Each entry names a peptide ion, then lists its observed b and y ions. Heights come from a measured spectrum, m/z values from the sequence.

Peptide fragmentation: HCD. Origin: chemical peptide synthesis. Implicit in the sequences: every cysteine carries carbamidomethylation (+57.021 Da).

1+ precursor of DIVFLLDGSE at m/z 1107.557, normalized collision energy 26
<pre>
'229.118' '7' (b2)
'292.114' '2' (y3)
'328.187' '46' (b3)
'407.141' '5' (y4)
'475.255' '83' (b4)
'520.225' '21' (y5)
'588.339' '100' (b5)
'633.309' '21' (y6)
'701.423' '29' (b6)
'780.377' '22' (y7)
'816.450' '10' (b7)
'873.472' '10' (b8)
'879.446' '5' (y8)
'960.504' '7' (b9)
</pre>

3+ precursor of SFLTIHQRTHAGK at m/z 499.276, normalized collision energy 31
<pre>
'147.113' '6' (y1)
'204.134' '7' (y2)
'235.108' '29' (b2)
'275.171' '6' (y3)
'348.192' '3' (b3)
'399.222' '3' (y7 2+)
'412.230' '2' (y4)
'449.239' '3' (b4)
'467.752' '24' (y8 2+)
'524.294' '19' (y9 2+)
'574.818' '54' (y10 2+)
'631.360' '100' (y11 2+)
'669.379' '3' (y6)
'675.357' '2' (b12 2+)
'704.894' '6' (y12 2+)
'797.438' '5' (y7)
'934.497' '4' (y8)
</pre>

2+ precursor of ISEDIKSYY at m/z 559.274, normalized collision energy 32
<pre>
'182.081' '69' (y1)
'201.123' '86' (b2)
'330.166' '5' (b3)
'345.145' '66' (y2)
'432.177' '4' (y3)
'445.193' '74' (b4)
'502.732' '2' (y8 2+)
'558.277' '4' (b5)
'560.271' '100' (y4)
'673.356' '41' (y5)
'686.372' '2' (b6)
'773.404' '8' (b7)
'788.383' '29' (y6)
'917.425' '28' (y7)
'936.467' '4' (b8)
'1004.457' '66' (y8)
</pre>

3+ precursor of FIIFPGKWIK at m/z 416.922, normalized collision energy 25
<pre>
'147.113' '6' (y1)
'260.197' '3' (y2)
'261.160' '44' (b2)
'364.726' '81' (y6 2+)
'374.244' '6' (b3)
'438.261' '36' (y7 2+)
'446.276' '4' (y3)
'494.803' '27' (y8 2+)
'551.345' '13' (y9 2+)
'574.371' '2' (y4)
'631.393' '7' (y5)
'728.445' '100' (y6)
'875.514' '15' (y7)
</pre>